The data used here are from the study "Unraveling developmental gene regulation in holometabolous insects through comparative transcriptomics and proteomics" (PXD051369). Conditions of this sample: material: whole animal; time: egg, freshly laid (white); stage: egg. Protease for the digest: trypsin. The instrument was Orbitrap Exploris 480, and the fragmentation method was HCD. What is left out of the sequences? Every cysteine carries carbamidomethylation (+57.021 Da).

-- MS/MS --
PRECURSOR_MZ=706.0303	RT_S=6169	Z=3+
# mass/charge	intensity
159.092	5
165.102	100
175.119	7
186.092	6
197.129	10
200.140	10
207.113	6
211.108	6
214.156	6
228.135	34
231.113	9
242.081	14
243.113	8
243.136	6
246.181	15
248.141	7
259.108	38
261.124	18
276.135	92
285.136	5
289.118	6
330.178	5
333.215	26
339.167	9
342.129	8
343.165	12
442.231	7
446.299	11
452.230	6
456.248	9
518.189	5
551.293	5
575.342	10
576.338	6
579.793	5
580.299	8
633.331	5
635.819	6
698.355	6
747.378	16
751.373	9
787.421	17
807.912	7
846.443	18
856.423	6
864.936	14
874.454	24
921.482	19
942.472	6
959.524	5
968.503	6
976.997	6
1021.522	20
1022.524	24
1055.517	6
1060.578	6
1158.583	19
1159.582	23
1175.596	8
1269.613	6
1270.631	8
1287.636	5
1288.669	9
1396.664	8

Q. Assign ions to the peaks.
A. [(246.18, "y2"), (248.14, "a2"), (259.11, "b2-NH3"), (276.14, "b2"), (333.22, "y3"), (342.13, "internal PDE"), (442.23, "internal NLDV"), (446.30, "y4"), (456.25, "internal INLD"), (575.34, "y5"), (579.79, "y10 2+"), (787.42, "y7"), (874.45, "y8"), (1021.52, "y9"), (1022.52, "y9 iso1"), (1158.58, "y10"), (1159.58, "y10 iso1"), (1269.61, "y11-NH3")]

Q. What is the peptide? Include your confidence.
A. FQINLDVQHFSPDEISVK
Match confidence: 99%

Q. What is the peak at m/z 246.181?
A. What appears at m/z 246.181 is y2, namely the last 2 residues (VK), charge 1+.

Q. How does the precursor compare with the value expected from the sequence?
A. Taking 706.0285 as the calculated m/z, the error equals +2.6 ppm.

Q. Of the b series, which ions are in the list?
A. b2.

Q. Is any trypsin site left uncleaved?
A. Missed sites: 0.